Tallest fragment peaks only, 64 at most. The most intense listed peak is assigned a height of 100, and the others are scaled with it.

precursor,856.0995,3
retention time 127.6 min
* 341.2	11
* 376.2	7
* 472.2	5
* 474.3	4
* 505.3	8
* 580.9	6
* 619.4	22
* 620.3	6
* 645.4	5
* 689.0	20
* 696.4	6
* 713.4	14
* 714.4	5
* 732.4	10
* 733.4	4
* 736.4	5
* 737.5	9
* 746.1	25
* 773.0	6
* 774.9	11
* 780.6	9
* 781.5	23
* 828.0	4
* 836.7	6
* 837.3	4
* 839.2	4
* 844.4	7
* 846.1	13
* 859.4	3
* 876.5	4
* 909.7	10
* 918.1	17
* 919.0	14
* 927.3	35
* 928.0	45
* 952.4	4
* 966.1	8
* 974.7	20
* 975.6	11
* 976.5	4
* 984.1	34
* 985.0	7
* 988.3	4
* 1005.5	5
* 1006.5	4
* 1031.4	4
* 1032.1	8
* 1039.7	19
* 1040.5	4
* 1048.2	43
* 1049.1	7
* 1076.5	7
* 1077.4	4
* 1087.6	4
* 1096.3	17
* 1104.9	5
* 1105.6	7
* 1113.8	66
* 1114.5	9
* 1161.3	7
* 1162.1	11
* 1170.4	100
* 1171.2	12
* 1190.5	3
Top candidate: NILMQLYEANSEHAGYLNEK(+229.16) - 99%
Modifications: a TMT 6/10/11-plex tag on K20; Calculated monoisotopic mass: 2565.2736 Da; Mass error: +1.2 ppm; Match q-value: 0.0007; Taxon: Homo sapiens
Peak identities: y1 at 376.2; y2 at 505.3; y3 at 619.4; y4 at 732.4; y6 at 952.4; y8++ at 580.9; y9++ at 645.4; y10++ at 689.0; y11++ at 746.1; y12++ at 781.5; y13++ at 846.1; y14++ at 927.3; y15++ at 984.1; y16++ at 1048.2; y17++ at 1113.8; y18++ at 1170.4; y18+++ at 780.6; b3 at 341.2; b4 at 472.2; b6 at 713.4; b7 at 876.5; b9 at 1076.5; b10 at 1190.5; b16++ at 918.1; b17++ at 974.7; b18++ at 1031.4; b19++ at 1096.3; b6-NH3 at 696.4; y3 isotope at 620.3; y4 isotope at 733.4; b9 isotope at 1077.4

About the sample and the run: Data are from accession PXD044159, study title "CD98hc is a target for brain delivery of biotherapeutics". The sample was obtained from Homo sapiens. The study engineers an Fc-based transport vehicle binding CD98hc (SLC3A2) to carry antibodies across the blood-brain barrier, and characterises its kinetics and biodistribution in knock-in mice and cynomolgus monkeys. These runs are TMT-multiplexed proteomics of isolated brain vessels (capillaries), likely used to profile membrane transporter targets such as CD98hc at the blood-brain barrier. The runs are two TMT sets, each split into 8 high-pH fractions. Cleaved with trypsin. How were the spectra acquired? On Orbitrap Fusion, using CID. MS2 resolution: low (0.5 m/z tolerance).